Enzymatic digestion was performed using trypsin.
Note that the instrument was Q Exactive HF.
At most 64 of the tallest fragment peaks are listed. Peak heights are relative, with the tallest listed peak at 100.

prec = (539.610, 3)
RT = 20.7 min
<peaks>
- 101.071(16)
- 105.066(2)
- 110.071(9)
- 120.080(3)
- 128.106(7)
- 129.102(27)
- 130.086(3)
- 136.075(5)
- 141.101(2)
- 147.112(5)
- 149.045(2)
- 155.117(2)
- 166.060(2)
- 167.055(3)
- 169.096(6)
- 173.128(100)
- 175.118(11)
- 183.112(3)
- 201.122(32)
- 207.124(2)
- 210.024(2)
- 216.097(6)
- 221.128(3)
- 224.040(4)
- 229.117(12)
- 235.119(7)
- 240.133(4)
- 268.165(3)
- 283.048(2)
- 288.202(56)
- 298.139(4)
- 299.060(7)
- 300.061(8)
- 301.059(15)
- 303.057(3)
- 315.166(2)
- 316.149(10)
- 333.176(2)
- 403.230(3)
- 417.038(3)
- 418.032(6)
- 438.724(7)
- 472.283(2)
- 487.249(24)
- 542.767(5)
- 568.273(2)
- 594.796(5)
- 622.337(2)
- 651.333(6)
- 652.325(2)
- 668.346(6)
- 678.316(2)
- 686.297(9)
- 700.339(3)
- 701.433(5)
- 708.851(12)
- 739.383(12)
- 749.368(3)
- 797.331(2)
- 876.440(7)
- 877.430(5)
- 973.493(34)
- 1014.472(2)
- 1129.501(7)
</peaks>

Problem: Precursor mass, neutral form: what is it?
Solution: That works out to 1615.808 Da: (m/z − 1.00728) × 3.

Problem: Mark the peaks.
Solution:
  101.071 imm Q
  110.071 imm H
  173.128 a2
  175.118 y1
  183.112 b2-H2O
  201.122 b2
  207.124 PH-CO internal
  216.097 SQ internal
  229.117 DL internal
  235.119 PH internal
  288.202 y2
  298.139 b3-H2O
  316.149 b3
  403.230 y3
  438.724 y7++
  487.249 y8++
  542.767 y9-NH3++
  594.796 y10++
  651.333 y11++
  668.346 y5
  686.297 PHAQHD internal
  700.339 y12-NH3++
  708.851 y12++
  739.383 y6
  876.440 y7
  973.493 y8

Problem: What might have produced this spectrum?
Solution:
  TVDLSQPHAQHDIR - near certain

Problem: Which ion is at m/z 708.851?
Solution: m/z 708.851 = y12++; the last 12 residues (DLSQPHAQHDIR), charge 2+.